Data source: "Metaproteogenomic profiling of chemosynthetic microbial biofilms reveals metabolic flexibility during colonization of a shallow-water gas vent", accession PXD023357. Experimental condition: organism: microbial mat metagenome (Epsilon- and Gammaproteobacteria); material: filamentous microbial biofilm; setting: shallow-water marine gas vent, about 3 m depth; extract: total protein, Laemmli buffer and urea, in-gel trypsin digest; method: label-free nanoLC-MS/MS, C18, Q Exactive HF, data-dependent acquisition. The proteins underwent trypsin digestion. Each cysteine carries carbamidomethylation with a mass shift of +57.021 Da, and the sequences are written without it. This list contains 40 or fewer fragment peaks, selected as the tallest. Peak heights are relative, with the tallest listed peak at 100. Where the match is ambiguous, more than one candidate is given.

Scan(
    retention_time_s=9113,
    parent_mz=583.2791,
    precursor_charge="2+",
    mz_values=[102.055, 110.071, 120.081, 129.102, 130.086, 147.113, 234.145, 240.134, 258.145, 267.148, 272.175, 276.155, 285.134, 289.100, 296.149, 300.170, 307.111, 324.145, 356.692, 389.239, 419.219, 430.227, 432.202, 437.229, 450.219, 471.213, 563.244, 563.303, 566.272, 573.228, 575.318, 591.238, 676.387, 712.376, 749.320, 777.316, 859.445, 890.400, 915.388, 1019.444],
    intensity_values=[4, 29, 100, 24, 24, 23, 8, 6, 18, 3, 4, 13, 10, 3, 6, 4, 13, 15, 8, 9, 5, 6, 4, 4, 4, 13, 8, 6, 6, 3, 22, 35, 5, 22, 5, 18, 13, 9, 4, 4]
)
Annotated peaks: 120.081 -> imm F, 591.238 -> b4, 110.071 -> imm H, 130.086 -> y1-NH3, 129.102 -> y1-H2O, 147.113 -> y1, 712.376 -> y5, 575.318 -> y4, 777.316 -> b5, 258.145 -> y2-H2O, 324.145 -> int(HW), 859.445 -> y6, 471.213 -> int(FHW), 276.155 -> y2, 307.111 -> b2, 285.134 -> int(FH), 389.239 -> y3, 890.400 -> b6, 563.244 -> a4, 356.692 -> y5++, 566.272 -> int(HWLE), 296.149 -> int(HW-CO), 430.227 -> y6++, 749.320 -> a5, 272.175 -> int(WL-CO), 437.229 -> int(HWL), 102.055 -> imm E, 300.170 -> int(WL), 1019.444 -> b7, 432.202 -> int(FFH), 573.228 -> b4-H2O, 289.100 -> b2-H2O
Call: [+27.9949]-MFFHWLEK
How sure: 85%
Mods: formylation on the N-terminus; Elemental formula: C58H76N12O12S; Theoretical neutral mass: 1164.5426 Da; Intensity explained: 92%; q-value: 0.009; Residues whose order the peaks leave open: M1-F2